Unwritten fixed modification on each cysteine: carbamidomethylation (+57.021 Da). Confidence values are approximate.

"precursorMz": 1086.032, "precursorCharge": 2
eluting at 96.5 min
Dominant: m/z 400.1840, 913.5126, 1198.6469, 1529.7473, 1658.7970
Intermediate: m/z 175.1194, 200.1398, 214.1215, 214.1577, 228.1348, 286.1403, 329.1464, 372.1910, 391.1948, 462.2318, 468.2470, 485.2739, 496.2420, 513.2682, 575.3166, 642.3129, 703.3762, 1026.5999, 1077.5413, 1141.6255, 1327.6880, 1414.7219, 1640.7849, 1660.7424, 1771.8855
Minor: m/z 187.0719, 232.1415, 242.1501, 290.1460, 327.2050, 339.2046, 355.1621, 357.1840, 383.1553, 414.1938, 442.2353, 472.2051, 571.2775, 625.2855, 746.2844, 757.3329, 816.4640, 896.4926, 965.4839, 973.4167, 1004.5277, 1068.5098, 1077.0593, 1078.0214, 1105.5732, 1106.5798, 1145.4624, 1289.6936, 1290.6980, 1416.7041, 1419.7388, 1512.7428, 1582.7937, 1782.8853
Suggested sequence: ADVNIEDSEGDIPLQLATDR 0.99
Molecular formula: C90H147N25O37
Theoretical neutral mass: 2170.0390 Da
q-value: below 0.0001
Order not shown by the fragments: A1-D2
Interpreted peaks: y8 913.5126, y15 1658.7970, y11 1198.6469, b4 400.1840, y14 1529.7473, y9 1026.5999, y13 1414.7219, y4 462.2318, y1 175.1194, b5 513.2682, internal VN 214.1215, y5 575.3166, y12 1327.6880, b3 286.1403, a5 485.2739, internal NI-28 200.1398, y3 391.1948, y6 703.3762, internal LQ-28 214.1577, internal NI 228.1348, y15-18 1640.7849, y10 1141.6255, b5-17 496.2420, y16 1771.8855, internal DVN 329.1464, b6 642.3129, a4 372.1910, internal LQ 242.1501, b11 1145.4624, y8-17 896.4926, b2 187.0719, y2 290.1460, b6-17 625.2855, y7 816.4640, b4-17 383.1553, internal NIED 472.2051, b9 973.4167, internal VNI 327.2050, b7 757.3329, internal PLQ 339.2046

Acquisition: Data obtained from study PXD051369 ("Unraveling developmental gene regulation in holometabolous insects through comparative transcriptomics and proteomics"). This one is from Bombyx mori. The protein sample was treated with trypsin for digestion. The instrument in this experiment was Orbitrap Exploris 480; ions were fragmented by HCD.